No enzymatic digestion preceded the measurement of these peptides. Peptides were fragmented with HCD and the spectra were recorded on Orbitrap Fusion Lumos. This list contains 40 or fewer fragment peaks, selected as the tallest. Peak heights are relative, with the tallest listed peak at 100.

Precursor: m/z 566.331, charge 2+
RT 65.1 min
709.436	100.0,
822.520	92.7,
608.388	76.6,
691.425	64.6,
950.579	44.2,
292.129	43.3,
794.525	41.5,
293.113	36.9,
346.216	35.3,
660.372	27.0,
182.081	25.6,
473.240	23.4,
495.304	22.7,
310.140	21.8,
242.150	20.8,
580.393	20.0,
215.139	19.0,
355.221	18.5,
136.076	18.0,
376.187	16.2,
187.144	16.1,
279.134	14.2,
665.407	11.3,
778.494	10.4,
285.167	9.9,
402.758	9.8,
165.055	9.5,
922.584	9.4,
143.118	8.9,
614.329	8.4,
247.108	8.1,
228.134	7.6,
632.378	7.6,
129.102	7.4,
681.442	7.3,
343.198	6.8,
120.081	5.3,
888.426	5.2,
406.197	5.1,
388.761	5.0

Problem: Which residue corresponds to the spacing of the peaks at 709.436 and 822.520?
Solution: The match is leucine or isoleucine (L/I): gap 113.084, residue mass 113.084.

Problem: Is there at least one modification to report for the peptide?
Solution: None to report.

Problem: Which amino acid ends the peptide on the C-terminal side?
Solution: Tyrosine [Y].

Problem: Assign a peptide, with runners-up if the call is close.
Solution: RQPLITLQY
Match probability: 99%

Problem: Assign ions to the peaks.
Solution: {"b6": 709.436, "b7": 822.520, "b5": 608.388, "b6-H2O": 691.425, "b8": 950.579, "y2-H2O": 292.129, "a7": 794.525, "y2-NH3": 293.113, "b6-H2O++": 346.216, "y1": 182.081, "b4": 495.304, "y2": 310.140, "LQ internal": 242.150, "a5": 580.393, "IT internal": 215.139, "b6++": 355.221, "immonium Y": 136.076, "IT-CO internal": 187.144, "b2": 285.167, "b7-H2O++": 402.758, "a8": 922.584, "a6": 681.442, "TLQ internal": 343.198, "y3-NH3": 406.197}